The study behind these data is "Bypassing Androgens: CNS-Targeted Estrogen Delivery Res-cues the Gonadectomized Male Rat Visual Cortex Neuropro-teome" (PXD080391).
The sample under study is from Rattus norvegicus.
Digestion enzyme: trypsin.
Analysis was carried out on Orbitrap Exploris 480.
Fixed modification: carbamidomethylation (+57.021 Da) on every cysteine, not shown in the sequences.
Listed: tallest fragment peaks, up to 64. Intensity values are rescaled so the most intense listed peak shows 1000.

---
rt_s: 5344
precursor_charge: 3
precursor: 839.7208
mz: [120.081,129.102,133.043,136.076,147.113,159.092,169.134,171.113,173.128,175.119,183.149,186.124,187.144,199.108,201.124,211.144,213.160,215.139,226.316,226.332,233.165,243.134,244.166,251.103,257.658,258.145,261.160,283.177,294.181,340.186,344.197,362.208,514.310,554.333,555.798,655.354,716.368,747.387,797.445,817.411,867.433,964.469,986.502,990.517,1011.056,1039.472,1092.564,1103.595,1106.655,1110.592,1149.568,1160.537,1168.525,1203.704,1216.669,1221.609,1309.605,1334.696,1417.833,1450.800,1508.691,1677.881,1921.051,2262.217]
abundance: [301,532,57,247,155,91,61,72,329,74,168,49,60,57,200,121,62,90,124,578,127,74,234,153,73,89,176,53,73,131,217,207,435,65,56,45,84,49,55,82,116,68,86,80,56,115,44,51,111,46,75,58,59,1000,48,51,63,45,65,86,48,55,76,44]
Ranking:
- DYPLELFMAQCYGNVSDPGKGR (confidence 90%)
Modifications: only the fixed ones
Calculated monoisotopic mass: 2516.1464 Da
Error: -2.3 ppm
From protein: 2-oxoisovalerate dehydrogenase subunit alpha, mitochondrial (Bckdha, P11960)
Position in protein: 164-185
Order not shown by the fragments: D1-M8, A9-Q10, G13-V15, S16-D17, P18-G21
Explained peaks: 120.081 -> immonium F, 133.043 -> immonium C(cam), 136.076 -> immonium Y, 175.119 -> y1+, 251.103 -> a2+, 257.658 -> y5++, 514.310 -> y5+, 716.368 -> y7+, 986.502 -> y10+, 1149.568 -> y11+, 1309.605 -> y12+, 1508.691 -> y14+